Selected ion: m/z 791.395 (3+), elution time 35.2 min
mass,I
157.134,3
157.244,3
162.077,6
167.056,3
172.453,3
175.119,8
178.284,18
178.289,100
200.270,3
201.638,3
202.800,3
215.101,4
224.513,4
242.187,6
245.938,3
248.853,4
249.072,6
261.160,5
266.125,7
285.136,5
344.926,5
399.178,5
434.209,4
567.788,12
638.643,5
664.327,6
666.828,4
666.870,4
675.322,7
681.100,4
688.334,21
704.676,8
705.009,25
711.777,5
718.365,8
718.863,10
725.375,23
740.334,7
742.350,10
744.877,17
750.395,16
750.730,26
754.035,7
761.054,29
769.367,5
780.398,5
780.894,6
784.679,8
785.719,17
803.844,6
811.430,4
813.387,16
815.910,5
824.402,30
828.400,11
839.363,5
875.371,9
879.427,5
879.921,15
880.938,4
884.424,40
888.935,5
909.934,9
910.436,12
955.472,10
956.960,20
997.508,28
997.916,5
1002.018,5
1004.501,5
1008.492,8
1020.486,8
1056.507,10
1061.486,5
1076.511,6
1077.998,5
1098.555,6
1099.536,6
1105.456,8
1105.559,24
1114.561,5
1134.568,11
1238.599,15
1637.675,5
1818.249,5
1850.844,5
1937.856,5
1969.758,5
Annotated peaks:
m/z 175.119: y1+
m/z 742.350: y6+
m/z 813.387: y7+
m/z 884.424: y8+
m/z 997.508: y9+
m/z 1134.568: y10+
m/z 567.788: y10++
m/z 718.365: y13++
m/z 824.402: y15++
m/z 956.960: y17++
m/z 1056.507: y19++
m/z 704.676: y19+++
m/z 261.160: b2+
m/z 725.375: b6+
m/z 1008.492: b9+
m/z 1238.599: b11+
m/z 688.334: b12++
m/z 744.877: b13++
m/z 780.398: b14++
m/z 815.910: b15++
m/z 1099.536: b20++
m/z 879.427: y16-H2O++
m/z 879.921: y16-NH3++
m/z 785.719: precursor-NH3+++
m/z 718.863: y13++ isotope
m/z 780.894: b14++ isotope
Peptide: IFAQHQPDAVMHLAAESHVDR
Estimated confidence: secure, 99%
Not ruled out: none in contention
Elemental formula: C103H158N32O31S | Calculated monoisotopic mass: 2371.1491 Da | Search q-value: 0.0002 | Precursor neutral mass: 2371.163 Da | Stretches of unproven order: I1-F2, A3-Q4, H5-Q6, P7-D8, V10-M11, E16-D20

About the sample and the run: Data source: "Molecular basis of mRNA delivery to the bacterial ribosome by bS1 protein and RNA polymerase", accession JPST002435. The sample was prepared from Escherichia coli. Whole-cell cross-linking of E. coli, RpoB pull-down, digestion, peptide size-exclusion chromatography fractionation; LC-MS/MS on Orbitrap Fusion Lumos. Recorded for this sample: fraction: peptide SEC fraction 8. The sample was digested using trypsin. Instrument and fragmentation method: Orbitrap Fusion Lumos, HCD.